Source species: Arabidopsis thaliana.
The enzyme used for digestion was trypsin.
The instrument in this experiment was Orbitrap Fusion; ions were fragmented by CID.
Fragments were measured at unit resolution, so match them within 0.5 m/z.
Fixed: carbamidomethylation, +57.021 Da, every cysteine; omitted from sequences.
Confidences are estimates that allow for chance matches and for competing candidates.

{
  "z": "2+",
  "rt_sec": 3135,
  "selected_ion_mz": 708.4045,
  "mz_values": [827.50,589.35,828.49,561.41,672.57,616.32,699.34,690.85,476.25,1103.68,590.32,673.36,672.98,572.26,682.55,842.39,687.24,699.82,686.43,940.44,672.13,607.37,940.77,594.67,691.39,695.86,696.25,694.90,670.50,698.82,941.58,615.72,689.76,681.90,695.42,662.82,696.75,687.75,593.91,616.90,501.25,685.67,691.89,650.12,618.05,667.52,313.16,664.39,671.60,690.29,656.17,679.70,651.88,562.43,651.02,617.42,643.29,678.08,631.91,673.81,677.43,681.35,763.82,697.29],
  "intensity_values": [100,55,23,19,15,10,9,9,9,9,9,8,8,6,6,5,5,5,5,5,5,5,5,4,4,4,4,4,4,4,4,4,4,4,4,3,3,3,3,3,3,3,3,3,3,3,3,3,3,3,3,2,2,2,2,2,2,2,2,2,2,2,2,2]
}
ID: LAQYIPLNGGTLR
P(correct): 99%
Next best: none in contention
Chemical formula: C64H106N18O18; Monoisotopic mass: 1414.7932 Da; Precursor error: +0.8 ppm; Share of listed intensity explained: 56%
What each peak is: b3 at 313.16 | b4 at 476.25 | a5 at 561.41 | b5-NH3 at 572.26 | b5 at 589.35 | b5 M+1 at 590.32 | y11++ at 616.32 | b6 at 686.43 | precursor-H2O++ at 699.34 | y8 at 827.50 | y8 M+1 at 828.49 | y10 at 1103.68